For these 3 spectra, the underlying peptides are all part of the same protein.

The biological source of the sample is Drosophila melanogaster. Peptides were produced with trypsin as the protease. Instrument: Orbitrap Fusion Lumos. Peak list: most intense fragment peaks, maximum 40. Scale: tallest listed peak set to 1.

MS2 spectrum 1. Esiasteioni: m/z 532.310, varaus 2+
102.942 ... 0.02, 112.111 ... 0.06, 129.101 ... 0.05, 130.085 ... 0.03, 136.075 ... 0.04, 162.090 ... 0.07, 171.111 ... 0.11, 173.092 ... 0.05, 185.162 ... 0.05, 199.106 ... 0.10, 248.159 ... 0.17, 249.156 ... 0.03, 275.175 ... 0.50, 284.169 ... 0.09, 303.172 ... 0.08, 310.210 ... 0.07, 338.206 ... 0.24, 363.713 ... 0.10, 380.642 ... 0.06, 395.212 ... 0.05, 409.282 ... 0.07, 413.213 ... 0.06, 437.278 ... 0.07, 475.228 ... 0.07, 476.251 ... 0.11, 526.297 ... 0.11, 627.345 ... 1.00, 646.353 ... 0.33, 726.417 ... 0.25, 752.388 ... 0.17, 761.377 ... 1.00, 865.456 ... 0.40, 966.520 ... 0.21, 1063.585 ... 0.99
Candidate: [Gln->pyro-Glu]-QLLVTIEHK
Certainty: near certain, 99%
Labelled peaks:
102.942 ... 0.02 unassigned, 112.111 ... 0.06 unassigned, 129.101 ... 0.05 y1-H2O, 130.085 ... 0.03 y1-NH3, 136.075 ... 0.04 unassigned, 162.090 ... 0.07 unassigned, 171.111 ... 0.11 unassigned, 173.092 ... 0.05 unassigned, 185.162 ... 0.05 unassigned, 199.106 ... 0.10 unassigned, 248.159 ... 0.17 unassigned, 249.156 ... 0.03 unassigned, 275.175 ... 0.50 unassigned, 284.169 ... 0.09 y2, 303.172 ... 0.08 unassigned, 310.210 ... 0.07 a3, 338.206 ... 0.24 b3, 363.713 ... 0.10 y6++, 380.642 ... 0.06 unassigned, 395.212 ... 0.05 y3-H2O, 409.282 ... 0.07 a4, 413.213 ... 0.06 y3, 437.278 ... 0.07 b4, 475.228 ... 0.07 unassigned, 476.251 ... 0.11 unassigned, 526.297 ... 0.11 y4, 627.345 ... 1.00 y5, 646.353 ... 0.33 unassigned, 726.417 ... 0.25 y6, 752.388 ... 0.17 unassigned, 761.377 ... 1.00 unassigned, 865.456 ... 0.40 unassigned, 966.520 ... 0.21 unassigned, 1063.585 ... 0.99 unassigned

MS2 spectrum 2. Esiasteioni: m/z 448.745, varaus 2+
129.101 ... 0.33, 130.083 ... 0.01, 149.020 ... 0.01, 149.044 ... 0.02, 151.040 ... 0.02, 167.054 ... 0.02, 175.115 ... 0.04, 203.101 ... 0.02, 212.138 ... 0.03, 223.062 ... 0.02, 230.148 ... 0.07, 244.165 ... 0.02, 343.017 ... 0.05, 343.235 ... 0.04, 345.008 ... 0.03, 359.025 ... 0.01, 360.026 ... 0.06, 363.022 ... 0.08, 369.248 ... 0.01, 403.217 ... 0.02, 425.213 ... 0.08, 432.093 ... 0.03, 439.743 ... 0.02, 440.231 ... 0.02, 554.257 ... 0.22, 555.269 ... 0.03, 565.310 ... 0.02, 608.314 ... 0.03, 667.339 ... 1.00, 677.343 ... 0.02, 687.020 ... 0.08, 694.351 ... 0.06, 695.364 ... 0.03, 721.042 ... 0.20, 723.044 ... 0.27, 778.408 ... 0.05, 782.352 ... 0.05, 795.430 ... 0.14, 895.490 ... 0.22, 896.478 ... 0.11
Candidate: TKLESYR
Certainty: very likely, 95%
Labelled peaks:
129.101 ... 0.33 unassigned, 130.083 ... 0.01 unassigned, 149.020 ... 0.01 unassigned, 149.044 ... 0.02 unassigned, 151.040 ... 0.02 unassigned, 167.054 ... 0.02 unassigned, 175.115 ... 0.04 unassigned, 203.101 ... 0.02 unassigned, 212.138 ... 0.03 b2-H2O, 223.062 ... 0.02 unassigned, 230.148 ... 0.07 b2, 244.165 ... 0.02 unassigned, 343.017 ... 0.05 unassigned, 343.235 ... 0.04 b3, 345.008 ... 0.03 unassigned, 359.025 ... 0.01 unassigned, 360.026 ... 0.06 unassigned, 363.022 ... 0.08 unassigned, 369.248 ... 0.01 unassigned, 403.217 ... 0.02 unassigned, 425.213 ... 0.08 y3, 432.093 ... 0.03 unassigned, 439.743 ... 0.02 precursor-H2O++, 440.231 ... 0.02 precursor-NH3++, 554.257 ... 0.22 y4, 555.269 ... 0.03 unassigned, 565.310 ... 0.02 unassigned, 608.314 ... 0.03 unassigned, 667.339 ... 1.00 y5, 677.343 ... 0.02 unassigned, 687.020 ... 0.08 unassigned, 694.351 ... 0.06 unassigned, 695.364 ... 0.03 unassigned, 721.042 ... 0.20 unassigned, 723.044 ... 0.27 unassigned, 778.408 ... 0.05 y6-NH3, 782.352 ... 0.05 unassigned, 795.430 ... 0.14 y6, 895.490 ... 0.22 unassigned, 896.478 ... 0.11 precursor

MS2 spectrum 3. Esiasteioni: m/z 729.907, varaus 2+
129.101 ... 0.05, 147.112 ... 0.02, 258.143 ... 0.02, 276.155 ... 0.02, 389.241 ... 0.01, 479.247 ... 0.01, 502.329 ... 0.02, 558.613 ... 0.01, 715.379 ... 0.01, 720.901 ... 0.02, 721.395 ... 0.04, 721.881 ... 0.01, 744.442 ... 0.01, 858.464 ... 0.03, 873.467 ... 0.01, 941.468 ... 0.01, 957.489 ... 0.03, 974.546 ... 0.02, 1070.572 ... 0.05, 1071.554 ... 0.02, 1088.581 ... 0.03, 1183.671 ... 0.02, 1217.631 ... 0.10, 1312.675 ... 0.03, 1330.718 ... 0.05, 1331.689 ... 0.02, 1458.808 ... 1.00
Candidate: KLENTELELLEK
Certainty: near certain, 99%
Labelled peaks:
129.101 ... 0.05 y1-H2O, 147.112 ... 0.02 y1, 258.143 ... 0.02 y2-H2O, 276.155 ... 0.02 y2, 389.241 ... 0.01 y3, 479.247 ... 0.01 b8++, 502.329 ... 0.02 y4, 558.613 ... 0.01 unassigned, 715.379 ... 0.01 unassigned, 720.901 ... 0.02 precursor-H2O++, 721.395 ... 0.04 precursor-NH3++, 721.881 ... 0.01 unassigned, 744.442 ... 0.01 y6, 858.464 ... 0.03 unassigned, 873.467 ... 0.01 unassigned, 941.468 ... 0.01 unassigned, 957.489 ... 0.03 b8, 974.546 ... 0.02 y8, 1070.572 ... 0.05 b9, 1071.554 ... 0.02 y9-NH3, 1088.581 ... 0.03 y9, 1183.671 ... 0.02 b10, 1217.631 ... 0.10 y10, 1312.675 ... 0.03 b11, 1330.718 ... 0.05 y11, 1331.689 ... 0.02 unassigned, 1458.808 ... 1.00 precursor

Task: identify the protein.
Caprin homolog (Capr, Q9I7D3).

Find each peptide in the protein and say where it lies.
QLLVTIEHK (111-119), TKLESYR (128-134), KLENTELELLEK (232-243).

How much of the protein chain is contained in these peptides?
The peptides cover 28 of the 961 residues, i.e. 3%.